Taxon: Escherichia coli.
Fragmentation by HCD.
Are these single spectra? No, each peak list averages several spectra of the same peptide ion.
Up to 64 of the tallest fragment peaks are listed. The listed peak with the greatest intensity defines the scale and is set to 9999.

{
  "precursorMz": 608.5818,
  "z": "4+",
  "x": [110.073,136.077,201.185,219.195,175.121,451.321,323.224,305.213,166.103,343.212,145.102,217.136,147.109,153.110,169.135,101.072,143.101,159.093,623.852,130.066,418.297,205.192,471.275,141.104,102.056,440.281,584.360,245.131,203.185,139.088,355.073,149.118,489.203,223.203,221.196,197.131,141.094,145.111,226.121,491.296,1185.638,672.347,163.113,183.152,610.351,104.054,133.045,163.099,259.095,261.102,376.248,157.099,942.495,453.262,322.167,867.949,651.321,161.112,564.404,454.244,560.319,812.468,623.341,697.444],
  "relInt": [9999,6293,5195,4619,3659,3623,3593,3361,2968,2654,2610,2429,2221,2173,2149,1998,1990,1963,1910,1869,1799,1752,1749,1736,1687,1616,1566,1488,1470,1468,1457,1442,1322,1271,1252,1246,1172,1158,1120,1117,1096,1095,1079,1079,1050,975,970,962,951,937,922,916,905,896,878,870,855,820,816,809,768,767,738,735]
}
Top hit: (+304.21)-WC(+57.02)YK(+304.21)PFEDLIQPAR (99%)
Modifications: an iTRAQ 8-plex tag on the N-terminus, carbamidomethylation on C2 and an iTRAQ 8-plex tag on K4
Elemental formula: C99[13C]14H171N27[15N]2O28S
Calculated mass: 2430.2979 Da
Explained intensity: 31%
Backbone bonds with an ion: 9 of 13
From protein: Dipeptide-binding protein (dppA, P23847)
Location: 462-475
Residues whose order the peaks leave open: Y3-K4, P5-E7, P12-A13
Fragment matches: 136.077 is Y immonium | 175.121 is y1 | 305.213 is tag ion | 343.212 is y3 | 101.072 is Q immonium | 159.093 is W immonium | 623.852 is b4^2 | 471.275 is y4 | 102.056 is E immonium | 584.360 is y5 | 489.203 is int PFED | 491.296 is b1 | 1185.638 is y10 | 133.045 is C(cam) immonium | 453.262 is y4-H2O | 867.949 is b8^2 | 651.321 is b2 | 454.244 is y4-NH3 | 812.468 is y7 | 623.341 is a2 | 697.444 is y6